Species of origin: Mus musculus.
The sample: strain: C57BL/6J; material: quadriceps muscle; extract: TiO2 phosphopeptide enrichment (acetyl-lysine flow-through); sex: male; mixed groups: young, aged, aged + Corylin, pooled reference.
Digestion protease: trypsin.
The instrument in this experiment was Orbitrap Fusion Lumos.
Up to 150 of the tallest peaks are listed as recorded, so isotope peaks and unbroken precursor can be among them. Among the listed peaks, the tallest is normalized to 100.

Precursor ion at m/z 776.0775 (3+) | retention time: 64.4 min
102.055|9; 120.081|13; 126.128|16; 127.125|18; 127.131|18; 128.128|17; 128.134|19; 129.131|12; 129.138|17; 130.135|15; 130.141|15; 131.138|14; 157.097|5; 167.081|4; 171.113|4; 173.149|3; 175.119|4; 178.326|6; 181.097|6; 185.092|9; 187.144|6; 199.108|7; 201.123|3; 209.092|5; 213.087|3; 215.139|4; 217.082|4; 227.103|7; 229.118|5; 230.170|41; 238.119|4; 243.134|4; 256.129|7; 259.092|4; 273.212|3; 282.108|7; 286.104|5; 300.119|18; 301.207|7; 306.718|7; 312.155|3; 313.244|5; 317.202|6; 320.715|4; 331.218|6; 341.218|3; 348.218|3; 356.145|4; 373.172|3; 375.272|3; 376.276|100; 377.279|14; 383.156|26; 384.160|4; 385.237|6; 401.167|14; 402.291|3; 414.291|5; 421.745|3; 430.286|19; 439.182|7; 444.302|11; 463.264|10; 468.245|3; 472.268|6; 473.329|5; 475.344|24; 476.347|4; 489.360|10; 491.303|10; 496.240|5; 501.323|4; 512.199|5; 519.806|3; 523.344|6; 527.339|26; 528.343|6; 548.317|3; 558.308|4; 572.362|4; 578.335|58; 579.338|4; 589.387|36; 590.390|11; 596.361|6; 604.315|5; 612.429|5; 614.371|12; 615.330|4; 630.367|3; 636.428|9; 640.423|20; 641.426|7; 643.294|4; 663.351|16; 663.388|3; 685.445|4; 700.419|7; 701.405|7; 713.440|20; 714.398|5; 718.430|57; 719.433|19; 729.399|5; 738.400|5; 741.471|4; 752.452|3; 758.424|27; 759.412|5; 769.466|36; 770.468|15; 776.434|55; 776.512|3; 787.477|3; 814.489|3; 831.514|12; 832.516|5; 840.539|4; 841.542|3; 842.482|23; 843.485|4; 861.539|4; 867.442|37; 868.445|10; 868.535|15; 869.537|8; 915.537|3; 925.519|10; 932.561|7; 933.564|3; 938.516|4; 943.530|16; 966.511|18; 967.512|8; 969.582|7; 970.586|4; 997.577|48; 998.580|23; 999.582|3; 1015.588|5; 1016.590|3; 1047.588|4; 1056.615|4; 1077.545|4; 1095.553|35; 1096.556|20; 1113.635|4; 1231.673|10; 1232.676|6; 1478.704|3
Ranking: {"(tmt)-TIT(ph)LEVEPSDTIENVK(tmt)": 0.99}
Formula: C93[13C]8H171N20[15N]2O37P; Theoretical neutral mass: 2325.2122 Da; Mass error: -0.7 ppm; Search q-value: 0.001; Neutral mass: 2325.211 Da; Order not shown by the fragments: T3-L4, P8-S9
Peak identities:
* 376.276 = y1
* 475.344 = y2
* 589.387 = y3
* 718.430 = y4
* 831.514 = y5
* 932.561 = y6
* 1047.588 = y7
* 1231.673 = y9
* 331.218 = b1
* 444.302 = b2
* 738.400 = b4
* 867.442 = b5
* 966.511 = b6
* 1095.553 = b7
* 572.362 = y3-NH3
* 700.419 = y4-H2O
* 701.405 = y4-NH3
* 814.489 = y5-NH3
* 915.537 = y6-NH3
* 527.339 = b3-H3PO4
* 640.423 = b4-H3PO4
* 769.466 = b5-H3PO4
* 868.535 = b6-H3PO4
* 997.577 = b7-H3PO4
* 1077.545 = b7-H2O
* 938.516 = a6
* 157.097 = internal PS-CO
* 167.081 = internal PS-H2O
* 185.092 = internal PS
* 187.144 = internal TI-CO
* 199.108 = internal EP-CO
* 201.123 = internal EV-CO
* 209.092 = internal EP-H2O
* 215.139 = internal TI
* 217.082 = internal DT
* 227.103 = internal EP
* 229.118 = internal EV
* 243.134 = internal LE
* 282.108 = internal PSD-H2O
* 300.119 = internal PSD
* 401.167 = internal PSDT
* 643.294 = internal PSDTIE
* 102.055 = immonium E
* 230.170 = whole tag
* 126.128 = reporter ion
* 127.125 = reporter ion
* 127.131 = reporter ion
* 128.128 = reporter ion
* 128.134 = reporter ion
* 129.131 = reporter ion
* 129.138 = reporter ion
* 130.135 = reporter ion
* 130.141 = reporter ion
* 131.138 = reporter ion
* 377.279 = y1 isotope
* 476.347 = y2 isotope
* 528.343 = b3-H3PO4 isotope
* 590.390 = y3 isotope
* 641.426 = b4-H3PO4 isotope
* 719.433 = y4 isotope
* 770.468 = b5-H3PO4 isotope
* 832.516 = y5 isotope
* 868.445 = b5 isotope
* 869.537 = b6-H3PO4 isotope
* 933.564 = y6 isotope
* 967.512 = b6 isotope
* 998.580 = b7-H3PO4 isotope
* 999.582 = b7-H3PO4 2nd isotope
* 1096.556 = b7 isotope
* 1232.676 = y9 isotope